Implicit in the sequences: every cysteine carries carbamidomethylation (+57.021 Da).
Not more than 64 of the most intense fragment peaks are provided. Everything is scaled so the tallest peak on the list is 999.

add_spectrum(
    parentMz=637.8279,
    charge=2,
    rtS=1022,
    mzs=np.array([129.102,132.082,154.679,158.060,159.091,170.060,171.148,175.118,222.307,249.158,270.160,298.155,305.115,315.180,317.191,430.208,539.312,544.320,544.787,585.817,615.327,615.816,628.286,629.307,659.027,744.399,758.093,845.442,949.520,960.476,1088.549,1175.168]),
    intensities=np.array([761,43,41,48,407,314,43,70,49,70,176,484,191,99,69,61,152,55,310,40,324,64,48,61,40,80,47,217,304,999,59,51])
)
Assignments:
175.118 → y1
317.191 → y3
544.320 → y5
744.399 → y7
845.442 → y8
960.476 → y9
1088.549 → y10
544.787 → y10++
315.180 → b2
430.208 → b3
298.155 → b2-NH3
629.307 → precursor-NH3++
159.091 → immonium W
Leading candidate: WKDTEAQVAAR
ID confidence: almost certain
Modified residues: none
Formula: C55H87N17O18
Source protein: Uncharacterized protein (PSYICH_LOCUS7382, A0A9P0GE83)
Species: Psylliodes chrysocephalus

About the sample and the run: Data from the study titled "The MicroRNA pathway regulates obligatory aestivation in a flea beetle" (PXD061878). The sample under study is from Psylliodes chrysocephalus. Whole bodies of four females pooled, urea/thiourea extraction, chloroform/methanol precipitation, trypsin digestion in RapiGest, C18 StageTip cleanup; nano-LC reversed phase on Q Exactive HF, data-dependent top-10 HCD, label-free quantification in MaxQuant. Sample conditions: material: whole body, adult females (pool of 4). The protein sample was treated with trypsin for digestion. Method used for fragmentation: HCD.